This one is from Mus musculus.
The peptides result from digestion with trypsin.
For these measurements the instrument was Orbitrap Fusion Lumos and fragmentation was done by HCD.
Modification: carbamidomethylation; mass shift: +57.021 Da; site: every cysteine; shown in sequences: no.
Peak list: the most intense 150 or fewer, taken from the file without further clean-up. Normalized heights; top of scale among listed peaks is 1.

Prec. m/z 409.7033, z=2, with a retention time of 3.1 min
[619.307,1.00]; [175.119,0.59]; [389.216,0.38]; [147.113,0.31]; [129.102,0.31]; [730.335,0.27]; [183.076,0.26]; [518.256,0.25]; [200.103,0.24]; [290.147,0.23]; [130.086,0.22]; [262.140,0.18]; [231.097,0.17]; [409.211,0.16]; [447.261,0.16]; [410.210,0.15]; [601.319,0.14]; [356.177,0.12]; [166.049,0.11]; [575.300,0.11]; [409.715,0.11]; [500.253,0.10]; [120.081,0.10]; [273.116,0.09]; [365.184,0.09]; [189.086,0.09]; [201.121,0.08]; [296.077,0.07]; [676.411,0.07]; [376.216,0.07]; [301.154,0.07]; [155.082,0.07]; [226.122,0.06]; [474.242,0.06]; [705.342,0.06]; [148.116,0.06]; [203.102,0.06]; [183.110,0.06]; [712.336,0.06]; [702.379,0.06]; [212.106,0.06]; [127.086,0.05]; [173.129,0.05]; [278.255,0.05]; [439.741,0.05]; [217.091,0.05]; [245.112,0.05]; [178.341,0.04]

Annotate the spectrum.
175.119: y1, 183.076: b2-NH3, 200.103: b2, 203.102: internal-TE-CO, 231.097: internal-TE, 273.116: y2-NH3, 290.147: y2, 301.154: b3, 365.184: y6-H2O++, 389.216: y3, 500.253: y4-H2O, 518.256: y4, 619.307: y5, 730.335: y6-NH3

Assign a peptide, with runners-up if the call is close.
1. AQTEVDR: 99%